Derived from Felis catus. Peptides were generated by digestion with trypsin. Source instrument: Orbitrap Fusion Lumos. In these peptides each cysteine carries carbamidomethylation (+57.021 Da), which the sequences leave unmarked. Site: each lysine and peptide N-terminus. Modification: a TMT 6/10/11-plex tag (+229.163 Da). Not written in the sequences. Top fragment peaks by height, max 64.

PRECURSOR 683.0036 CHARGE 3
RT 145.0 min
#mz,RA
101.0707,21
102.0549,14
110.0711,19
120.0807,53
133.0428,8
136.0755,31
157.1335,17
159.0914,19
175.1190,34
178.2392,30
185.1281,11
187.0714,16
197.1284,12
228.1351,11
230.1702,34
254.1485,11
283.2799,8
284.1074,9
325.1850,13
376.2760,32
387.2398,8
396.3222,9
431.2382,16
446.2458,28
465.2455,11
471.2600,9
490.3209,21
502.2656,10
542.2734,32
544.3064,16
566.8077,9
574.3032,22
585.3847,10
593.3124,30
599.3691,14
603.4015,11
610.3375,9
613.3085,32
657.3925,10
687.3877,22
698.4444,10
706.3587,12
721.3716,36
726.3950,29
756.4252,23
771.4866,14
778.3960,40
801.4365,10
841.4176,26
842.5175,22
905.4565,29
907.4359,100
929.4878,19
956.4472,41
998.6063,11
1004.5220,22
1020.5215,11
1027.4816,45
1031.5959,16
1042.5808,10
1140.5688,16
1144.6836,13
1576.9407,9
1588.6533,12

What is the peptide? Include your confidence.
SEFQGELADDLAGFYR
Probability correct: 99%

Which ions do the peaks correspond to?
b6+ at 907.4359 | imm(F) at 120.0807 | y9+ at 1027.4816 | y8+ at 956.4472 | b5+ at 778.3960 | b4+ at 721.3716 | whole tag at 230.1702 | y1+ at 175.1190 | y4+ at 542.2734 | y5+ at 613.3085 | imm(Y) at 136.0755 | b3+ at 593.3124 | y6+ at 726.3950 | b2+ at 446.2458 | y7+ at 841.4176 | imm(Q) at 101.0707 | LA-CO internal at 157.1335 | y10+ at 1140.5688 | GE internal at 187.0714 | imm(E) at 102.0549 | b7+ at 1020.5215 | LA internal at 185.1281
Probable second peptide in the scan: ENTLNQLVGAAFGAAGQR, 3+, precursor 682.70. Ions: y4+ at 431.2382 | b3+ at 574.3032 | b4+ at 687.3877 | y7+ at 706.3587 | y10+ at 905.4565 | b6+ at 929.4878 | y11+ at 1004.5220